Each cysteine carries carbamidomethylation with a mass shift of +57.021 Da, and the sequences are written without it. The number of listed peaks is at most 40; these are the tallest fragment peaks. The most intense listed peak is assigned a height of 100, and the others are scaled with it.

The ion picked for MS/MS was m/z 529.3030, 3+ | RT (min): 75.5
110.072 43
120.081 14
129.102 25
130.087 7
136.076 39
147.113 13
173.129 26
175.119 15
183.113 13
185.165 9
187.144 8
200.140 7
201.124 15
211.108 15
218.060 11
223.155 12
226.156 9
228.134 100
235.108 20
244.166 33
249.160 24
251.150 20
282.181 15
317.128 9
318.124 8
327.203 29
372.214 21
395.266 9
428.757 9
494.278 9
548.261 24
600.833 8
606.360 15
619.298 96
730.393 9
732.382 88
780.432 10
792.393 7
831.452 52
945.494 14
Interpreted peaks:
* 110.072 = imm. H
* 244.166 = y2+
* 129.102 = y1-H2O+
* 372.214 = b6++
* 251.150 = b2+
* 606.360 = b5+
* 147.113 = y1+
* 223.155 = a2+
* 226.156 = y2-H2O+
* 494.278 = b8++
* 730.393 = y7+
* 428.757 = b7++
* 600.833 = b10++
* 130.087 = y1-NH3+
What it could be:
1) HLIIEHIMVNAAPK	secure, 99%
PTMs: none
Theoretical neutral mass: 1584.8810 Da
Share of listed intensity explained: 26%
Bonds covered: 8 of 13
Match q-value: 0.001
Source protein: Large ribosomal subunit protein uL22 (DPMN_110398, A0A9D4KBY9)
Precursor neutral mass: 1584.887 Da
Peptide ends: one end was not made by the enzyme

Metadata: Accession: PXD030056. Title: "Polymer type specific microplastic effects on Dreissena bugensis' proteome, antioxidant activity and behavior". Sample origin: Dreissena rostriformis bugensis. Experimental condition: material: digestive gland. Enzyme: trypsin. Instrument: Q Exactive HF-X.